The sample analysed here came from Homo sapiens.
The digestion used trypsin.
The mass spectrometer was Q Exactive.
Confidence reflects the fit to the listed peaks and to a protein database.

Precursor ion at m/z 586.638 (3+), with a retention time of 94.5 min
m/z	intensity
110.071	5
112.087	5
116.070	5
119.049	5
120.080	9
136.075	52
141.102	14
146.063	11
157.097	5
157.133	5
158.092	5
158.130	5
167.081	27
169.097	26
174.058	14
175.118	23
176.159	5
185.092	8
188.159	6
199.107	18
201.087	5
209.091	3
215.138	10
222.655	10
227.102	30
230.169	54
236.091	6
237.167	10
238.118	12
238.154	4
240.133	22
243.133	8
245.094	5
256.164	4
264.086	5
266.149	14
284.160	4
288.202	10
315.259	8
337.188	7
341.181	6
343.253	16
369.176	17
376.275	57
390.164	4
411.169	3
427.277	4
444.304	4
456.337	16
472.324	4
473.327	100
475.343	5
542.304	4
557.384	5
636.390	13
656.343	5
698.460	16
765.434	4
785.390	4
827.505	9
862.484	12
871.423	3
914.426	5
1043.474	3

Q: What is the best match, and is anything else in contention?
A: (ac)-MAPSVPAAEPEYPK(tmt) [0.99]

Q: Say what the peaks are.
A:
| m/z | ion |
|---|---|
| 376.275 | y1 |
| 473.327 | y2 |
| 237.167 | y2^2+ |
| 636.390 | y3 |
| 765.434 | y4 |
| 862.484 | y5 |
| 174.058 | b1 |
| 245.094 | b2 |
| 411.169 | b4-18 |
| 146.063 | a1 |
| 240.133 | PAA internal |
| 266.149 | PSV-18 internal |
| 284.160 | PSV internal |
| 369.176 | PAAE internal |
| 390.164 | PEY internal |
| 136.075 | imm Y |
| 230.169 | cleaved tag |

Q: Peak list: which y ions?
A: y1, y2, y3, y4 and y5.

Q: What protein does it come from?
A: Adenylate kinase 2, mitochondrial (AK2, P54819), residues 1 to 14.

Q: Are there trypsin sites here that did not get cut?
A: No site was missed.

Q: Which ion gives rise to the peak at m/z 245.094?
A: The peak at m/z 245.094 comes from b2, that is, the first 2 residues (MA), charge 1+.